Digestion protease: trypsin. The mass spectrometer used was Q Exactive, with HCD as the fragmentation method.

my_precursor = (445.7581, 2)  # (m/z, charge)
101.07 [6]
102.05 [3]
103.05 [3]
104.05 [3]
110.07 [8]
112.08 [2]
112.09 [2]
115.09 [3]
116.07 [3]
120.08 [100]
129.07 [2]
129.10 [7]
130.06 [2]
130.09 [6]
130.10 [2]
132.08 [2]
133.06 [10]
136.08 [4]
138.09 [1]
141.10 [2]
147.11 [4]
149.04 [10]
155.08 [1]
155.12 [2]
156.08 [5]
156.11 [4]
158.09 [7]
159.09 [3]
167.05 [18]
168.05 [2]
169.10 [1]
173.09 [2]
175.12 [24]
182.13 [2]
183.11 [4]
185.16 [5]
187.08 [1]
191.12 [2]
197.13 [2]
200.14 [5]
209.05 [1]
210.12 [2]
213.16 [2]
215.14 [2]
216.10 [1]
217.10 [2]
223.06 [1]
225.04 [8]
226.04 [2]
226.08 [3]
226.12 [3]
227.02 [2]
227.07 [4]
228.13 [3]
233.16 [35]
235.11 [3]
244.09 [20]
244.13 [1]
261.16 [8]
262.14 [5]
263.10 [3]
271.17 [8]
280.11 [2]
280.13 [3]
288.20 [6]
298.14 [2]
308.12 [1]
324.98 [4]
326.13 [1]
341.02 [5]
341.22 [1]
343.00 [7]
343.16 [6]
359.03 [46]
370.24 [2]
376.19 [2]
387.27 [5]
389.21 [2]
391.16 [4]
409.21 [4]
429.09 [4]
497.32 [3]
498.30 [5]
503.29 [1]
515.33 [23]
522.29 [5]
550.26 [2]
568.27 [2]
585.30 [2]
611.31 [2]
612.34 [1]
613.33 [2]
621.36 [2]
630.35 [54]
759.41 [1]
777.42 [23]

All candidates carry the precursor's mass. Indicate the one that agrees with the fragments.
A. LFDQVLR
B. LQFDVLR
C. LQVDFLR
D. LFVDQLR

The peptide is LFDQVLR (A).

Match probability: 99%
Assignments: [(120.08, "immonium F"), (630.35, "y5"), (233.16, "a2"), (175.12, "y1"), (777.42, "y6"), (515.33, "y4"), (244.09, "int(DQ)"), (271.17, "y2-17"), (261.16, "b2"), (158.09, "y1-17"), (288.20, "y2"), (343.16, "int(DQV)"), (101.07, "immonium Q"), (387.27, "y3"), (200.14, "int(QV-28)"), (185.16, "int(VL-28)"), (498.30, "y4-17"), (391.16, "int(FDQ)"), (263.10, "int(FD)"), (497.32, "y4-18"), (235.11, "int(FD-28)"), (228.13, "int(QV)"), (585.30, "b5-18"), (376.19, "b3"), (112.09, "immonium R-17"), (389.21, "y6^2"), (613.33, "y5-17"), (213.16, "int(VL)"), (370.24, "y3-17"), (216.10, "int(DQ-28)"), (759.41, "y6-18"), (341.22, "int(QVL)"), (612.34, "y5-18")]